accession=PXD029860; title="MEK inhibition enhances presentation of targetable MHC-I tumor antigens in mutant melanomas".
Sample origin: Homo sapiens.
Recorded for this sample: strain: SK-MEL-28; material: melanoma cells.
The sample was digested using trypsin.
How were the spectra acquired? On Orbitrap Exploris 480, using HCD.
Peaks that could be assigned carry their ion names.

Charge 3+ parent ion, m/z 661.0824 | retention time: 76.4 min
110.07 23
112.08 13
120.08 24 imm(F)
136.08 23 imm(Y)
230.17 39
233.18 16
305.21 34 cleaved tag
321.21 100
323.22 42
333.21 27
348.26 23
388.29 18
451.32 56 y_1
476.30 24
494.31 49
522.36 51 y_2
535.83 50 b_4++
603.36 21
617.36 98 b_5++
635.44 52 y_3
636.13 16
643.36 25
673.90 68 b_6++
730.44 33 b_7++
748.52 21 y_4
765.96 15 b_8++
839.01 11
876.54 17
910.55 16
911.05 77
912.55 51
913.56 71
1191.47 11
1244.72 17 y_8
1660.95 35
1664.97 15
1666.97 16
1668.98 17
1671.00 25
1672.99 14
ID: (+304.21)-K(+304.21)GFEYILAK(+304.21) [very high]
Theoretical neutral mass: 1980.2230 Da; Precursor error: +1.2 ppm; Intensity explained: 40%; Bond coverage: 6 of 8; Species: Homo sapiens; Peptide ends: one end was not made by the enzyme